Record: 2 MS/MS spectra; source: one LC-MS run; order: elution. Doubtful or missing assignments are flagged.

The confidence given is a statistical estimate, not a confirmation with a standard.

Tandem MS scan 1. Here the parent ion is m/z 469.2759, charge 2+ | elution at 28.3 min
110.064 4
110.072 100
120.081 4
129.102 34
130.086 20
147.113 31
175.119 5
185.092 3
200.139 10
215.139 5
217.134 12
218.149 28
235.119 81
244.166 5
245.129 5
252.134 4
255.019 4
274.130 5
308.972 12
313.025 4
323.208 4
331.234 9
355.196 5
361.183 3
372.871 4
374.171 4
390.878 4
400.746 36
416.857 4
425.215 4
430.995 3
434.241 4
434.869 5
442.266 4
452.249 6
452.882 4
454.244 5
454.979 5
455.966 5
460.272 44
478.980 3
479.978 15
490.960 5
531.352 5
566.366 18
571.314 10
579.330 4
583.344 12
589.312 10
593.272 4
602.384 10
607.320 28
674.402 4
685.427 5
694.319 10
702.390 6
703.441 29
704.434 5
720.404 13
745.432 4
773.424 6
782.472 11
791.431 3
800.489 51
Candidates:
1. HPTASLIAK (99%)
Elemental formula: C42H72N12O12
Identified fragments:
110.064 4 unknown
110.072 100 immonium H
120.081 4 unknown
129.102 34 y(1)-H2O
130.086 20 y(1)-NH3
147.113 31 y(1)
175.119 5 unknown
185.092 3 unknown
200.139 10 y(2)-H2O
215.139 5 unknown
217.134 12 unknown
218.149 28 y(2)
235.119 81 b(2)
244.166 5 unknown
245.129 5 unknown
252.134 4 unknown
255.019 4 unknown
274.130 5 unknown
308.972 12 unknown
313.025 4 unknown
323.208 4 unknown
331.234 9 y(3)
355.196 5 unknown
361.183 3 unknown
372.871 4 unknown
374.171 4 unknown
390.878 4 unknown
400.746 36 y(8) 2+
416.857 4 unknown
425.215 4 unknown
430.995 3 unknown
434.241 4 unknown
434.869 5 unknown
442.266 4 unknown
452.249 6 unknown
452.882 4 unknown
454.244 5 unknown
454.979 5 unknown
455.966 5 unknown
460.272 44 precursor-H2O 2+
478.980 3 unknown
479.978 15 unknown
490.960 5 unknown
531.352 5 y(5)
566.366 18 unknown
571.314 10 unknown
579.330 4 unknown
583.344 12 int(PTASLI)
589.312 10 b(6)-H2O
593.272 4 unknown
602.384 10 y(6)
607.320 28 b(6)
674.402 4 unknown
685.427 5 y(7)-H2O
694.319 10 unknown
702.390 6 b(7)-H2O
703.441 29 y(7)
704.434 5 unknown
720.404 13 b(7)
745.432 4 unknown
773.424 6 b(8)-H2O
782.472 11 y(8)-H2O
791.431 3 b(8)
800.489 51 y(8)

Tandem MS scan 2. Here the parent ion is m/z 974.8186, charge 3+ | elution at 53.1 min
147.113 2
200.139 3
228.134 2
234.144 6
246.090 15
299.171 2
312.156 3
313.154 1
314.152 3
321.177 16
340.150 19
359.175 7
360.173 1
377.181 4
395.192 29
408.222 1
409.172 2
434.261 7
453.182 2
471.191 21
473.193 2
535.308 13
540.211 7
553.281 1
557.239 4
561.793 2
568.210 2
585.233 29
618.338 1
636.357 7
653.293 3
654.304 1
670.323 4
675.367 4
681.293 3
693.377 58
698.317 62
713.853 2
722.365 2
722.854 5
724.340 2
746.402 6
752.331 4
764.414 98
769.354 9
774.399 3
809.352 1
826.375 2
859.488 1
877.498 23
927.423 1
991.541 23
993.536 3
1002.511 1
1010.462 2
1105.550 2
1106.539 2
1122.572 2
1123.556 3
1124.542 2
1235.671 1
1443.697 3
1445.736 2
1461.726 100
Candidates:
1. SAVDHGSDEVKFRQDLM[Oxidation]NIAGTTLSSK (80%)
2. SAVDH[Oxidation]GSDEVKFRQDLMNIAGTTLSSK (10%)
Identified fragments (top candidate):
147.113 2 y(1)
200.139 3 int(NI-CO)
228.134 2 int(NI)
234.144 6 y(2)
246.090 15 unknown
299.171 2 int(NIA)
312.156 3 unknown
313.154 1 unknown
314.152 3 unknown
321.177 16 y(3)
340.150 19 unknown
359.175 7 unknown
360.173 1 unknown
377.181 4 unknown
395.192 29 unknown
408.222 1 unknown
409.172 2 unknown
434.261 7 y(4)
453.182 2 unknown
471.191 21 unknown
473.193 2 unknown
535.308 13 y(5)
540.211 7 unknown
553.281 1 unknown
557.239 4 unknown
561.793 2 unknown
568.210 2 unknown
585.233 29 unknown
618.338 1 unknown
636.357 7 y(6)
653.293 3 unknown
654.304 1 unknown
670.323 4 unknown
675.367 4 y(7)-H2O
681.293 3 unknown
693.377 58 y(7)
698.317 62 unknown
713.853 2 unknown
722.365 2 unknown
722.854 5 unknown
724.340 2 unknown
746.402 6 y(8)-H2O
752.331 4 unknown
764.414 98 y(8)
769.354 9 unknown
774.399 3 unknown
809.352 1 unknown
826.375 2 unknown
859.488 1 y(9)-H2O
877.498 23 y(9)
927.423 1 unknown
991.541 23 y(10)
993.536 3 unknown
1002.511 1 unknown
1010.462 2 unknown
1105.550 2 unknown
1106.539 2 unknown
1122.572 2 unknown
1123.556 3 unknown
1124.542 2 unknown
1235.671 1 unknown
1443.697 3 unknown
1445.736 2 unknown
1461.726 100 unknown

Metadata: The sample was sourced from Homo sapiens. Spectra were acquired by HCD fragmentation.